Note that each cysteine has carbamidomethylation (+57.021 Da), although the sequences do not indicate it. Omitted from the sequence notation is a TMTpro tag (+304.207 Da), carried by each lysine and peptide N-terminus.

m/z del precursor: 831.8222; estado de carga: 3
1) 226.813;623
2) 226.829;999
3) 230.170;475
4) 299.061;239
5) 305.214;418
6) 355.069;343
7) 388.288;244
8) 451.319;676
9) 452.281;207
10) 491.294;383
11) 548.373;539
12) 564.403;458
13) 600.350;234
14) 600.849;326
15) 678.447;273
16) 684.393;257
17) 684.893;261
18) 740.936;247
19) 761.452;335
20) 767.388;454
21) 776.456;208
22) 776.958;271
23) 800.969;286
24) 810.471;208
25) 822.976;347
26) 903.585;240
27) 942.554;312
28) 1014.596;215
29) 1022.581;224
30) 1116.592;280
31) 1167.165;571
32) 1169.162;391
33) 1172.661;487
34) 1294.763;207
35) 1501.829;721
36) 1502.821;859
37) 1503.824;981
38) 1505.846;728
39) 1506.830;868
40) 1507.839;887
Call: FAEDKPALATYNLK 0.99
Mods: only the fixed ones | Formula: C97[13C]21H188N20[15N]6O31 | Calculated mass: 2492.4460 Da | Precursor mass error: -0.5 ppm | Intensity explained: 28% | Backbone bonds with an ion: 9 of 13 | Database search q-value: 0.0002 | Measured neutral mass: 2492.445 Da | Order taken from the database: A2-D4, P6-A7, T10-Y11
Assigned peaks:
1) 226.813;623 (unassigned)
2) 226.829;999 (unassigned)
3) 230.170;475 (unassigned)
4) 299.061;239 (unassigned)
5) 305.214;418 (cleaved tag)
6) 355.069;343 (unassigned)
7) 388.288;244 (unassigned)
8) 451.319;676 (y1)
9) 452.281;207 (b1)
10) 491.294;383 (unassigned)
11) 548.373;539 (unassigned)
12) 564.403;458 (y2)
13) 600.350;234 (b5(2+))
14) 600.849;326 (b5(2+) 13C)
15) 678.447;273 (y3)
16) 684.393;257 (b7(2+))
17) 684.893;261 (b7(2+) 13C)
18) 740.936;247 (b8(2+))
19) 761.452;335 (unassigned)
20) 767.388;454 (b4)
21) 776.456;208 (b9(2+))
22) 776.958;271 (b9(2+) 13C)
23) 800.969;286 (unassigned)
24) 810.471;208 (unassigned)
25) 822.976;347 (unassigned)
26) 903.585;240 (unassigned)
27) 942.554;312 (y5)
28) 1014.596;215 (unassigned)
29) 1022.581;224 (unassigned)
30) 1116.592;280 (unassigned)
31) 1167.165;571 (unassigned)
32) 1169.162;391 (unassigned)
33) 1172.661;487 (unassigned)
34) 1294.763;207 (y9)
35) 1501.829;721 (unassigned)
36) 1502.821;859 (unassigned)
37) 1503.824;981 (unassigned)
38) 1505.846;728 (unassigned)
39) 1506.830;868 (unassigned)
40) 1507.839;887 (unassigned)

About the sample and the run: Protein cleavage by trypsin. Data were collected on Orbitrap Fusion Lumos.